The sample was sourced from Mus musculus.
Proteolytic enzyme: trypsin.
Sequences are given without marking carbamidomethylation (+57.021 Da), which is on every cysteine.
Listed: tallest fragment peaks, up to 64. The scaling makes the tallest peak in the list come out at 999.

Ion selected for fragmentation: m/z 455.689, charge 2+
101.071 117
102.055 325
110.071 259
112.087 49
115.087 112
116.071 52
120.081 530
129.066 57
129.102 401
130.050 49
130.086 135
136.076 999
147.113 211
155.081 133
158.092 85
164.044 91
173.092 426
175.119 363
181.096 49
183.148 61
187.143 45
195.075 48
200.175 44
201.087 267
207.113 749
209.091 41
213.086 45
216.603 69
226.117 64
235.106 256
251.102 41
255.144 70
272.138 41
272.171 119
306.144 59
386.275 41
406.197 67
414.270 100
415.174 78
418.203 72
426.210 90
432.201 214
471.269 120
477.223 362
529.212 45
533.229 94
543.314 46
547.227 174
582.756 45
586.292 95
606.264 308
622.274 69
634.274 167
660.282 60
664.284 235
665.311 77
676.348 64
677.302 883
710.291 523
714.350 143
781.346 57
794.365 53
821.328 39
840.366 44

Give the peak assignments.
[(136.08, "imm Y"), (710.29, "y5"), (173.09, "a2"), (175.12, "y1"), (102.06, "imm E"), (201.09, "b2"), (432.20, "y3"), (547.23, "y4"), (158.09, "y1-17"), (415.17, "y3-17"), (112.09, "imm R-17"), (529.21, "y4-18"), (821.33, "y6-18")]

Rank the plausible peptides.
AEYS(fo)PCR
Probability: 0.90

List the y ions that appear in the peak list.
y1, y3, y4 and y5.

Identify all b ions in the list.
b2.